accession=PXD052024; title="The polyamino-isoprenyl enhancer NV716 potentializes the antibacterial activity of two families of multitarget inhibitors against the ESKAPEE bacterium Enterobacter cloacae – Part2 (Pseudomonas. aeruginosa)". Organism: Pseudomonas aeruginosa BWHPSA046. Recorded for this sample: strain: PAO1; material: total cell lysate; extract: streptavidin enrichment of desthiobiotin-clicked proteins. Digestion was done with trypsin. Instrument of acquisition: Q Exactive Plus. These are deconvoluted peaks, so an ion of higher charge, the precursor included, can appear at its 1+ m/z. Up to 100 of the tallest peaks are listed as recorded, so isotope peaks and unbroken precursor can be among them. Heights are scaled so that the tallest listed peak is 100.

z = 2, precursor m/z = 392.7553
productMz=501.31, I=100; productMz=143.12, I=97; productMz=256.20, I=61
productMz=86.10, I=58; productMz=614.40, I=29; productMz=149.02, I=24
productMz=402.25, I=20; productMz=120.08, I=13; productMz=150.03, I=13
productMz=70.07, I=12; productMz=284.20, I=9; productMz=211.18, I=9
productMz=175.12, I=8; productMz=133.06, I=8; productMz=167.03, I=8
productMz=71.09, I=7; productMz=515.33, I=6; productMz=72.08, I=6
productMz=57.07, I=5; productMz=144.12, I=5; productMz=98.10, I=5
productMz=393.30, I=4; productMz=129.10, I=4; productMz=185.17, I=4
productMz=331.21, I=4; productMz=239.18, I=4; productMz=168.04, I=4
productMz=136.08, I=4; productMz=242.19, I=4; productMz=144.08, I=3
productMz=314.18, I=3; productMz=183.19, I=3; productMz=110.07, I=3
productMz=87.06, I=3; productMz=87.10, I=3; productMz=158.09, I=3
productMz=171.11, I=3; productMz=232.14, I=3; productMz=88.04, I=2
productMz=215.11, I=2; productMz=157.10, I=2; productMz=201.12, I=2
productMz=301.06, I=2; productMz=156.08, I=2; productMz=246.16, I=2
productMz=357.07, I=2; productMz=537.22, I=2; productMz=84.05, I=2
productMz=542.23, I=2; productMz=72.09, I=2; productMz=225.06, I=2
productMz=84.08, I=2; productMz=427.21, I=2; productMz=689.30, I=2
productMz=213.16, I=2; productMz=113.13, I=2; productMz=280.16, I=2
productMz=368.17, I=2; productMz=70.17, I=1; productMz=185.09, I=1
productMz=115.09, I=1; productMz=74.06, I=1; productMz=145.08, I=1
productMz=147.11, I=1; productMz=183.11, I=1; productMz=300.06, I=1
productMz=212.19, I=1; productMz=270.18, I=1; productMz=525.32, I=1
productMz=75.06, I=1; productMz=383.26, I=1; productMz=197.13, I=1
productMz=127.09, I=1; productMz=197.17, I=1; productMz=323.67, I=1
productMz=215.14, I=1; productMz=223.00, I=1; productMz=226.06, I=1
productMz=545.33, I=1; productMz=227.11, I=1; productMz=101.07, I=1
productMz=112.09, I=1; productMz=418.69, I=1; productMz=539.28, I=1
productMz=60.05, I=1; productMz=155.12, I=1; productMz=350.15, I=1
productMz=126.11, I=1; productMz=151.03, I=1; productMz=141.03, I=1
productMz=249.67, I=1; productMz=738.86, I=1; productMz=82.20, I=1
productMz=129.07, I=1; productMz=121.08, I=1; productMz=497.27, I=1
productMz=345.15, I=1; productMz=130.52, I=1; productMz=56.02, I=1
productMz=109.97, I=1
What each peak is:
72.08	imm. V
86.10	imm. L/I
87.10	imm. L/I M+1
112.09	imm. R-NH3
129.10	internal VG-CO
143.12	a1
144.12	a1 M+1
157.10	internal VG
158.09	y1-NH3
171.11	b1
175.12	y1
185.17	internal IV-CO
213.16	internal IV
215.11	y2-NH3
232.14	y2
256.20	a2
270.18	internal VAV
284.20	b2
314.18	y3-NH3
331.21	y3
383.26	b3
402.25	y4
501.31	y5
614.40	y6
Peptide: [Carbamidomethyl]-LIVAVGR [probable]
Modified residues: carbamidomethylation on the N-terminus
Molecular formula: C35H65N11O9
Calculated monoisotopic mass: 783.4967 Da
Precursor mass error: -0.8 ppm
Bond coverage: 6 of 6
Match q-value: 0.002
Neutral mass: 783.496 Da
Residues whose order the peaks leave open: none